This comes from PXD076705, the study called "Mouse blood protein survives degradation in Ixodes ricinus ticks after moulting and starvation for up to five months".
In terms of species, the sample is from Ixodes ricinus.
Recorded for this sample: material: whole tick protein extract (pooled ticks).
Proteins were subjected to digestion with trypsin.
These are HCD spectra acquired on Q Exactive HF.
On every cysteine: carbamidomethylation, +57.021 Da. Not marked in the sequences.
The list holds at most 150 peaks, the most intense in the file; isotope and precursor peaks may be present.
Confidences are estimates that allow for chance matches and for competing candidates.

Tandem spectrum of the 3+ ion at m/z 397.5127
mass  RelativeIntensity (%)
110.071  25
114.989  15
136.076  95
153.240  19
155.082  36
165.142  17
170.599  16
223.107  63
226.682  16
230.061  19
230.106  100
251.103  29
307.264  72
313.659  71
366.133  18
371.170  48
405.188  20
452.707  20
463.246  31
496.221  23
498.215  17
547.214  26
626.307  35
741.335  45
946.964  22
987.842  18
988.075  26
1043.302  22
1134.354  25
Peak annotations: 136.076 = Imm-Y, 313.659 = y4++, 366.133 = SYD internal, 371.170 = y5++, 452.707 = y6++, 463.246 = y3, 496.221 = y7++, 547.214 = b5-H2O, 626.307 = y4, 741.335 = y5
Possible identities:
- QASYDYCRK 0.99
PTMs: only the fixed ones; Formula: C50H75N15O17S; Theoretical neutral mass: 1189.5186 Da; Mass error: -2.0 ppm; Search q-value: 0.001; Precursor neutral mass: 1189.516 Da; Order not shown by the fragments: Q1-A2, C7-K9